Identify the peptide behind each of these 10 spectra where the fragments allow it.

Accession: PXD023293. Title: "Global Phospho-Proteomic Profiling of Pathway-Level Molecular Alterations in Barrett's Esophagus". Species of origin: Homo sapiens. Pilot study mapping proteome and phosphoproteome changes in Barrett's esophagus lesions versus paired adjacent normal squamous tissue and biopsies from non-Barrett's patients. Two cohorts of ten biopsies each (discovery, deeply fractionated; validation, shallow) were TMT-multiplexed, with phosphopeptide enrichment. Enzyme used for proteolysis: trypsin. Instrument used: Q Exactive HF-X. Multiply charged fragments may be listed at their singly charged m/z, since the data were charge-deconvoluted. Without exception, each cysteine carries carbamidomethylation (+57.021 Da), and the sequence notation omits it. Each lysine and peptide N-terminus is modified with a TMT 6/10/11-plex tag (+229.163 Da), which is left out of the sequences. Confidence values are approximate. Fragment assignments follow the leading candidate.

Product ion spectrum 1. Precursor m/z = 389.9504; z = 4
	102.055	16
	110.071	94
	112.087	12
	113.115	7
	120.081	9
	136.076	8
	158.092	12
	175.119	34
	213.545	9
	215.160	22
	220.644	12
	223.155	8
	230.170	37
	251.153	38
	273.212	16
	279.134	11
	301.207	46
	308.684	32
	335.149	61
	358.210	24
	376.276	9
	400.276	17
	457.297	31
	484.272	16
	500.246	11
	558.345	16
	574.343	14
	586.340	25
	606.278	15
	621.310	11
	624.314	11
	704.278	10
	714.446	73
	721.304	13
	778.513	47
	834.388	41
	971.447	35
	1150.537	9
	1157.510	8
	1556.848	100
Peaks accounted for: 175.119 [y1], 335.149 [y2], 606.278 [y4], 721.304 [y5], 834.388 [y6], 971.447 [y7], 1157.510 [y9], 301.207 [b1], 400.276 [b2], 457.297 [b3], 586.340 [b4], 158.092 [y1-NH3], 704.278 [y5-NH3], 273.212 [a1], 558.345 [a4], 500.246 [internal IDRD], 102.055 [imm(E)], 110.071 [imm(H)], 112.087 [imm(R-NH3)], 230.170 [cleaved tag]
Best match: AVGEHIDRDCR (prob. 99%)
PTMs: only the fixed ones
Protein: AN1-type zinc finger protein 2B (ZFAND2B, Q8WV99)
Measured neutral mass: 1555.772 Da

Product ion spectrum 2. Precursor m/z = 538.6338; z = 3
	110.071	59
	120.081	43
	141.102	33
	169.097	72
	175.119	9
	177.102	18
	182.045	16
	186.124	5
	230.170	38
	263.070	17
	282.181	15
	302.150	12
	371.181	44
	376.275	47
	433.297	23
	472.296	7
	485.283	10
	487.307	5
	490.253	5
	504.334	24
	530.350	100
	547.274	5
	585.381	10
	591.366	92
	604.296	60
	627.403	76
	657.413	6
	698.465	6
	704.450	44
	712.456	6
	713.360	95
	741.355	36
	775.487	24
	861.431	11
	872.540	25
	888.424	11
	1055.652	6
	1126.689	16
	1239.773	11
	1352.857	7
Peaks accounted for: 376.275 [y1], 433.297 [y2], 530.350 [y3], 627.403 [y4], 490.253 [b2], 547.274 [b3], 604.296 [b4], 741.355 [b5], 371.181 [b5++], 888.424 [b6], 713.360 [a5], 110.071 [imm(H)], 120.081 [imm(F)], 230.170 [cleaved tag]
Best match: MEGGHFVPPGK (prob. 99%)
PTMs: only the fixed ones
Protein: 182 kDa tankyrase-1-binding protein (TNKS1BP1, Q9C0C2)
Measured neutral mass: 1612.880 Da

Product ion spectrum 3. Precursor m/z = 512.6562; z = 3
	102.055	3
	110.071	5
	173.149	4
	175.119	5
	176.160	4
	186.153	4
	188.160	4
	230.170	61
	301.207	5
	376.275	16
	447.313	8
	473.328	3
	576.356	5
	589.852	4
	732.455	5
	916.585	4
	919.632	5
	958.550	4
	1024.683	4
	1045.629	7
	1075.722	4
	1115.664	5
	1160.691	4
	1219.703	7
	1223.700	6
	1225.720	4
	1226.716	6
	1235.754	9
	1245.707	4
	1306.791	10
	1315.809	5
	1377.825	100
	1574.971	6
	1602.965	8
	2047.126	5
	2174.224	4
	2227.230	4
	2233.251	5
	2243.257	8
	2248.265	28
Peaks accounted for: 376.275 [y1], 919.632 [y4], 1075.722 [y6], 1235.754 [y7], 301.207 [b1], 1160.691 [b7], 230.170 [cleaved tag]
Best match: ACGVSVKK (prob. 90%)
PTMs: only the fixed ones
Protein: All-trans-retinol 13,14-reductase (RETSAT, Q6NUM9)
Measured neutral mass: 1534.947 Da

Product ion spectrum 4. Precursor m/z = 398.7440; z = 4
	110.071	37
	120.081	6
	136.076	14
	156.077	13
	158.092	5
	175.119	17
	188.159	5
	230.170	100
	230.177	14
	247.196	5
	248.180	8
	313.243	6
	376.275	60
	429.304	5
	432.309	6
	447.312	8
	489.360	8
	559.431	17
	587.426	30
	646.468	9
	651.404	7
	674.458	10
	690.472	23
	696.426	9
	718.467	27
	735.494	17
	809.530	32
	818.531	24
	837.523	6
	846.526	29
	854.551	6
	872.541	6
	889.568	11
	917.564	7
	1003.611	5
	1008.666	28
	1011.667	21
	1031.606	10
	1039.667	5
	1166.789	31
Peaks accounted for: 376.275 [y1], 447.312 [y2], 587.426 [b1], 718.467 [b2], 846.526 [b3], 917.564 [b4], 1031.606 [b5], 429.304 [y2-H2O], 559.431 [a1], 690.472 [a2], 818.531 [a3], 889.568 [a4], 1003.611 [a5], 230.170 [cleaved tag]
Best match: KMQANNAK (prob. 99%)
PTMs: only the fixed ones
Protein: Large ribosomal subunit protein eL29 (RPL29, P47914)
Measured neutral mass: 1590.947 Da

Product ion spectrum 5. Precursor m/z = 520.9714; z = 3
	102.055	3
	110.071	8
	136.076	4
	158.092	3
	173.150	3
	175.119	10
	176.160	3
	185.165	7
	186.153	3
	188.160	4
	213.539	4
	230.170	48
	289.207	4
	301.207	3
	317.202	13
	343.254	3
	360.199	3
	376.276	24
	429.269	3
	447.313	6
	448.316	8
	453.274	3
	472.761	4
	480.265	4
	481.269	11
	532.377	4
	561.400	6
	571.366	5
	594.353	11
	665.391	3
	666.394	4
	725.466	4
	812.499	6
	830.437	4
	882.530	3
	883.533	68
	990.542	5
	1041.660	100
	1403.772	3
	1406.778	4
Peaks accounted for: 175.119 [y1], 532.377 [y2], 990.542 [y6], 343.254 [b1], 571.366 [b3], 158.092 [y1-NH3], 102.055 [imm(E)], 230.170 [cleaved tag]
Best match: LIDAEEEKR (prob. 90%)
PTMs: only the fixed ones
Protein: Rab GTPase-activating protein 1 (RABGAP1, Q9Y3P9)
Measured neutral mass: 1559.892 Da

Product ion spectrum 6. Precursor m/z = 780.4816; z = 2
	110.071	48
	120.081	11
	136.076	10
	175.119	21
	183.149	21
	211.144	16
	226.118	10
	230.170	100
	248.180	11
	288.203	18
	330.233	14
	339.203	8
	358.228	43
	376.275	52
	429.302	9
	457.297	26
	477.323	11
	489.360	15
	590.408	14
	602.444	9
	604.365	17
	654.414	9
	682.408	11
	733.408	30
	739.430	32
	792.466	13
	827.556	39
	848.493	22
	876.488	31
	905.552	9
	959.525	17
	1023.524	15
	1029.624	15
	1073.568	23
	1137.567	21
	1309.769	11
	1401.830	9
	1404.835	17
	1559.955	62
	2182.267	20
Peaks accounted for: 376.275 [y1], 489.360 [y2], 602.444 [y3], 827.556 [y5], 358.228 [b1], 457.297 [b2], 604.365 [b3], 733.408 [b4], 330.233 [a1], 429.302 [a2], 1559.955 [precursor], 339.203 [internal PQL], 120.081 [imm(F)], 230.170 [cleaved tag]
Best match: QVFEPQLLK (prob. 99%)
PTMs: only the fixed ones
Protein: Cytochrome P450 7B1 (CYP7B1, O75881)
Measured neutral mass: 1558.949 Da

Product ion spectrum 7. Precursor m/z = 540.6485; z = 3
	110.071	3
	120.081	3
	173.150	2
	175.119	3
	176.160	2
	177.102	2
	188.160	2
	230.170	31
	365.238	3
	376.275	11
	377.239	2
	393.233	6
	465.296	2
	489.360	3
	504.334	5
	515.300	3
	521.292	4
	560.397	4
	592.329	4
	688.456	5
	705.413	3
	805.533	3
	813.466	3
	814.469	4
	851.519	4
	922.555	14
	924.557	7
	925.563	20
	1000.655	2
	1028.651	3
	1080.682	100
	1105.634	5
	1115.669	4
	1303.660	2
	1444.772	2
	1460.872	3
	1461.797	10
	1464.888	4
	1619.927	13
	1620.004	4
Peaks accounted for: 175.119 [y1], 1105.634 [y8], 515.300 [b3], 465.296 [b5++], 1028.651 [b6], 1000.655 [a6], 1619.927 [precursor], 230.170 [cleaved tag]
Best match: GLDGKVICGSR (prob. 90%)
PTMs: only the fixed ones
Protein: Serine/arginine-rich splicing factor 7 (SRSF7, Q16629)
Measured neutral mass: 1618.924 Da

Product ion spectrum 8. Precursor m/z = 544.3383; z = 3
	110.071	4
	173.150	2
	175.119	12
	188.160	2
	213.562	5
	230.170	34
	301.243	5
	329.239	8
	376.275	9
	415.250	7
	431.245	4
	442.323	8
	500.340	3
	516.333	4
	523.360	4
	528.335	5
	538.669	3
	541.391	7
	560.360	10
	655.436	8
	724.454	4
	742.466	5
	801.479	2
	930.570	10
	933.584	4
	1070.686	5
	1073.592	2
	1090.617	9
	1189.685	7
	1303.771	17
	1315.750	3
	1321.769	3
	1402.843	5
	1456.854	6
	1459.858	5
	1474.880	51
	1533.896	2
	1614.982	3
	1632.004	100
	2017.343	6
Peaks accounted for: 175.119 [y1], 1090.617 [y8], 1189.685 [y9], 329.239 [b1], 442.323 [b2], 541.391 [b3], 655.436 [b4], 742.466 [b5], 801.479 [y5-NH3], 1073.592 [y8-NH3], 724.454 [b5-H2O], 301.243 [a1], 230.170 [cleaved tag]
Best match: VLVNSASAQKR (prob. 99%)
PTMs: only the fixed ones
Protein: CLIP-associating protein 2 (CLASP2, O75122)
Measured neutral mass: 1629.993 Da

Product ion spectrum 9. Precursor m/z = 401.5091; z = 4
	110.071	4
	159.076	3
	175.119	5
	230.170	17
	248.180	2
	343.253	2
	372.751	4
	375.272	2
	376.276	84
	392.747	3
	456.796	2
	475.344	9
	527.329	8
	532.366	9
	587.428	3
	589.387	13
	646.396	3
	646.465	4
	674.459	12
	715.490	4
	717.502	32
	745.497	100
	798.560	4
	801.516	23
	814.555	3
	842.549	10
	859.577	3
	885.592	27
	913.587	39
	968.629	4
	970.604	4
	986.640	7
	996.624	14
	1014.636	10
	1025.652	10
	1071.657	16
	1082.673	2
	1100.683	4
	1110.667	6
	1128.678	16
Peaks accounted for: 376.276 [y1], 475.344 [y2], 532.366 [y3], 589.387 [y4], 587.428 [b1], 674.459 [b2], 745.497 [b3], 842.549 [b4], 913.587 [b5], 1014.636 [b6], 1071.657 [b7], 1128.678 [b8], 996.624 [b6-H2O], 527.329 [b7-H2O++], 1110.667 [b8-H2O], 646.465 [a2], 717.502 [a3], 814.555 [a4], 885.592 [a5], 986.640 [a6], 1100.683 [a8], 159.076 [internal SA], 230.170 [cleaved tag]
Best match: KSAPATGGVK (prob. 99%)
PTMs: only the fixed ones
Measured neutral mass: 1602.007 Da

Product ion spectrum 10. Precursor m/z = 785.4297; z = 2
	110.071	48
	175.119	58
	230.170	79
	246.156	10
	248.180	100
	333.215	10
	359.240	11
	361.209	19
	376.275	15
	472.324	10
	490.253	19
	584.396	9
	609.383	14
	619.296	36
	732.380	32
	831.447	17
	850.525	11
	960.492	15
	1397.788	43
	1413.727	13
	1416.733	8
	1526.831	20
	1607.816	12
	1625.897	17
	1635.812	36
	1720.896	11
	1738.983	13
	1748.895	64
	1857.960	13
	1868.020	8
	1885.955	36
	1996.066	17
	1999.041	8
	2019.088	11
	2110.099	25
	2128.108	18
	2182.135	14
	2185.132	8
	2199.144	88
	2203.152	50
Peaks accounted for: 376.275 [y1], 490.253 [y6-NH3++], 230.170 [cleaved tag]
Best match: CALCAEIFK (prob. 60%); or LRGEREEHSAR via the M+1 peak (prob. 10%)
Measured neutral mass: 1568.845 Da